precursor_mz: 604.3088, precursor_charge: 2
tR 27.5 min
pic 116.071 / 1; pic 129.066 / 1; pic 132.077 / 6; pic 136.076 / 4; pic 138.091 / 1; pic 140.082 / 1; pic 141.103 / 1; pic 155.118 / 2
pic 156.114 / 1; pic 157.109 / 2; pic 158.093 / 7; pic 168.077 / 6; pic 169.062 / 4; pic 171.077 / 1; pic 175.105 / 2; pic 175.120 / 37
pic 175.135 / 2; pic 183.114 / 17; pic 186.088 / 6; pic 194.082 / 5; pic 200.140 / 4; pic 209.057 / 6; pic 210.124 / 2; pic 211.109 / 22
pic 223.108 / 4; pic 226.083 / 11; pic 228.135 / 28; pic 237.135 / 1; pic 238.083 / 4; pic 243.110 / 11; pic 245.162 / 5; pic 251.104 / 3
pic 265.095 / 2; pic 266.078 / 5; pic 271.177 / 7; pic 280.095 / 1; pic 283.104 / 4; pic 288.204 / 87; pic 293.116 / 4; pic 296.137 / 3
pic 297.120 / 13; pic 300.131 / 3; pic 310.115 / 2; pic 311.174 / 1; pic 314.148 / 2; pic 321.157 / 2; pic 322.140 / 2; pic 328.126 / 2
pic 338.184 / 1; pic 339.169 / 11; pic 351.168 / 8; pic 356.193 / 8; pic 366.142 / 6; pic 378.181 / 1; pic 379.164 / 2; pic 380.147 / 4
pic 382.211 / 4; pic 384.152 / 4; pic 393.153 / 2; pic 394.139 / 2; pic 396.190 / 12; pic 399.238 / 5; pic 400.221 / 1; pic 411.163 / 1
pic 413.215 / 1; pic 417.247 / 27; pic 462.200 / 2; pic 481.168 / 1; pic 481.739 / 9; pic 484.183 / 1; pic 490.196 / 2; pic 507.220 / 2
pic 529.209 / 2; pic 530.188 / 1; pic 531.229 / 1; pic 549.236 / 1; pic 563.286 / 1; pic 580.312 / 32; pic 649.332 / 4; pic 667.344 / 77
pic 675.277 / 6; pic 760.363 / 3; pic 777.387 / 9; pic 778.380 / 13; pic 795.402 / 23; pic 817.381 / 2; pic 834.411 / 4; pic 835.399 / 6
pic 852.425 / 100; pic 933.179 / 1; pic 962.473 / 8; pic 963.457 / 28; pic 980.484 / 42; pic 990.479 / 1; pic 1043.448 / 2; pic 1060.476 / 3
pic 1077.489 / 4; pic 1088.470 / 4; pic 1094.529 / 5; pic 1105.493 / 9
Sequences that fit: {"LNQGQSYEIR": 0.99}
Molecular formula: C51H82N16O18
Theoretical neutral mass: 1206.5993 Da
Matched intensity: 78%
Cleavages seen: 9 of 9
Measured neutral mass: 1206.603 Da
Residues whose order the peaks leave open: none
Fragment matches:
136.076,imm. Y
157.109,y1-H2O
158.093,y1-NH3
175.120,y1
186.088,QG internal
200.140,a2
210.124,b2-H2O
211.109,b2-NH3
223.108,SY-CO internal
228.135,b2
243.110,NQ internal
251.104,SY internal
271.177,y2-NH3
288.204,y2
293.116,YE internal
300.131,NQG internal
314.148,QGQ internal
338.184,b3-H2O
339.169,b3-NH3
356.193,b3
379.164,QSY internal
380.147,SYE internal
396.190,b4-NH3
399.238,y3-H2O
400.221,y3-NH3
413.215,b4
417.247,y3
481.739,y8-H2O(2+)
563.286,y4-NH3
580.312,y4
649.332,y5-H2O
667.344,y5
777.387,y6-H2O
778.380,y6-NH3
795.402,y6
834.411,y7-H2O
835.399,y7-NH3
852.425,y7
962.473,y8-H2O
963.457,y8-NH3
980.484,y8
1094.529,y9

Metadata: Sample origin: Homo sapiens. Ion dissociation was performed by HCD.